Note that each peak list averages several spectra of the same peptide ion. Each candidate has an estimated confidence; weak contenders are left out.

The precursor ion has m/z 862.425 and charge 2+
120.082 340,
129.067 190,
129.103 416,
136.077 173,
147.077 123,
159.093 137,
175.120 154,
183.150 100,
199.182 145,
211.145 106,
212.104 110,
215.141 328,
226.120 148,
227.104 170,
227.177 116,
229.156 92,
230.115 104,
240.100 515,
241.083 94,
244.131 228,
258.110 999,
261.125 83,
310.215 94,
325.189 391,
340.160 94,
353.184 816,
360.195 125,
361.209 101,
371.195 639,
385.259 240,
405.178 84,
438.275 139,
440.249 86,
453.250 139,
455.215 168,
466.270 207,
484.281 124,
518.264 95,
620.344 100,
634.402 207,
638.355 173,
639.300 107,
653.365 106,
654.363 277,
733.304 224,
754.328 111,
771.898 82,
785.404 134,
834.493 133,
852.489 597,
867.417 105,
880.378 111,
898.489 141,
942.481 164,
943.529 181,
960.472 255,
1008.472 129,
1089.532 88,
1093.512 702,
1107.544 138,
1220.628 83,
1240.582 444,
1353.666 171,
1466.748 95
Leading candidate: EQIIFPEIDYDKVD
Confidence in the match: 99%
Modified residues: none | Molecular formula: C79H118N16O27 | Calculated monoisotopic mass: 1722.8352 Da | Share of listed intensity explained: 51% | Cleavages seen: 8 of 13 | Protein's organism: Escherichia coli
Assignments:
258.110 b(2)+
353.184 b(3)-H2O+
1093.512 y(9)+
371.195 b(3)+
240.100 b(2)-H2O+
1240.582 y(10)+
120.082 Imm-F
244.131 internal DK
733.304 internal PEIDYD
466.270 b(4)-H2O+
136.077 Imm-Y
1353.666 y(11)+
227.104 internal PE
455.215 internal PEID
199.182 internal II-CO
484.281 b(4)+
227.177 internal II
754.328 y(6)+
639.300 y(5)+
867.417 y(7)+
230.115 a(2)+
361.209 y(3)+
1466.748 y(12)+
241.083 b(2)-NH3+

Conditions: Source species: Escherichia coli. Fragmentation technique: HCD.